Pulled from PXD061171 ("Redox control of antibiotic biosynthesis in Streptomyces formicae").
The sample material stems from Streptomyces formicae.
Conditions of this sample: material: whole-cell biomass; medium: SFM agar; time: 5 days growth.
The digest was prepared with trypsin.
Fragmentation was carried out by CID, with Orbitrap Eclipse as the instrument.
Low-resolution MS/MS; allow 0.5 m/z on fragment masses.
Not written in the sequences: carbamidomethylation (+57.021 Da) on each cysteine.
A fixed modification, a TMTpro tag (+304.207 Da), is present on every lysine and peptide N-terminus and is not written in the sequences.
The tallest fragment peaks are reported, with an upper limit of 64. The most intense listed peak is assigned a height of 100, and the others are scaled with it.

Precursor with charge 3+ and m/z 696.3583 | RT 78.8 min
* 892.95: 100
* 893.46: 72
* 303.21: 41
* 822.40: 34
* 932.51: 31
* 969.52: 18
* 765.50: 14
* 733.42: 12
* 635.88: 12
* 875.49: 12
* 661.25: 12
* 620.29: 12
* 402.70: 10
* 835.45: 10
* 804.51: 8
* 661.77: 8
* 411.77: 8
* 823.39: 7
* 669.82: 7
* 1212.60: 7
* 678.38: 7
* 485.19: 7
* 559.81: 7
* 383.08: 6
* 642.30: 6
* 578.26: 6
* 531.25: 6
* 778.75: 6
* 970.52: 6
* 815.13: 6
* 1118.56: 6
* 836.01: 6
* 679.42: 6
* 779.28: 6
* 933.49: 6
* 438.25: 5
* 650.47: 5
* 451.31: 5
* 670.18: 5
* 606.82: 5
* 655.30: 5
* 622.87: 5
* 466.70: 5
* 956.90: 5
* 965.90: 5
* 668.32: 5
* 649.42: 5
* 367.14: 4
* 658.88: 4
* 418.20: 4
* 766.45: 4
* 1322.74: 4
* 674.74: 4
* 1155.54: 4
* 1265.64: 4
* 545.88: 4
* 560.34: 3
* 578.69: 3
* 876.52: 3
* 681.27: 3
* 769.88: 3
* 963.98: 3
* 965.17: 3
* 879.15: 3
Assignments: 892.95 (b14 2+), 303.21 (y2), 822.40 (y7), 932.51 (b7), 969.52 (y8), 765.50 (y6), 733.42 (b4), 875.49 (b6), 620.29 (b3), 402.70 (b5 2+ or y7-H2O 2+), 835.45 (b13 2+), 804.51 (b5), 661.77 (b10 2+), 411.77 (y7 2+), 823.39 (y7 13C), 1212.60 (y10), 485.19 (y8 2+), 559.81 (b8 2+), 642.30 (y11 2+), 578.26 (y9 2+), 970.52 (y8 13C), 1118.56 (b8), 933.49 (b7 13C), 606.82 (y10 2+), 956.90 (b15 2+), 668.32 (y5), 418.20 (y3), 766.45 (y6 13C), 1322.74 (b10), 1155.54 (y9), 1265.64 (b9), 876.52 (b6 13C)
ID: DEAIAAGWFGPHIDQR
Estimated confidence: secure, 99%
Other candidates: none
Mods: only the fixed ones | Molecular formula: C88[13C]7H140N24[15N]2O27 | Error: -1.2 ppm | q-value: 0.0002